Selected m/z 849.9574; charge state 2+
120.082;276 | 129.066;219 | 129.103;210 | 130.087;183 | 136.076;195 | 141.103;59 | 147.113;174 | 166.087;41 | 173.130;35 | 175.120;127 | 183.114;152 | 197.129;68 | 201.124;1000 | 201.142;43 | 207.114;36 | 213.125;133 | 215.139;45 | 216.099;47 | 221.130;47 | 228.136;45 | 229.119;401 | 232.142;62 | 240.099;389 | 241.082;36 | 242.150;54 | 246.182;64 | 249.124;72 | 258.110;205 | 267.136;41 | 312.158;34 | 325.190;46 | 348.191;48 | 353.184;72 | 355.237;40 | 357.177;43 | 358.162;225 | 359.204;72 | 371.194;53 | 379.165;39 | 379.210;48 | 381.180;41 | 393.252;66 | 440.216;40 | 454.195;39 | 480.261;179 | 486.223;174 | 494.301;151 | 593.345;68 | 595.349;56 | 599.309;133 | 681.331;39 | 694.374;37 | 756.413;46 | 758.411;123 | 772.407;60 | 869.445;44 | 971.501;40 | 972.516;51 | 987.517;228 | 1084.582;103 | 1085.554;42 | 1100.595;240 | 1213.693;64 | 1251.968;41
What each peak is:
mz,ion
120.082,immonium F
129.103,y1-H2O
130.087,y1-NH3
136.076,immonium Y
147.113,y1
197.129,internal-LT-H2O
201.124,a2
215.139,internal-LT
221.130,internal-TF-CO
229.119,b2
240.099,internal-EQ-H2O
242.150,internal-QI
246.182,y2
249.124,internal-TF
258.110,internal-EQ
348.191,internal-TFV
353.184,internal-LEQ-H2O
355.237,internal-QIL
358.162,b3
371.194,internal-LEQ
393.252,y3
486.223,b4
494.301,y4
595.349,y5
599.309,b5
694.374,b6-H2O
758.411,y6
869.445,y7-NH3
987.517,y8
1100.595,y9
1213.693,y10
Ranking: {"DLEQILTQYTTFVK": "99%"}
Precursor error: +7.4 ppm
Precursor neutral mass: 1697.900 Da

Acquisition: The sample was sourced from Homo sapiens. enzyme=trypsin. Fragmentation: HCD.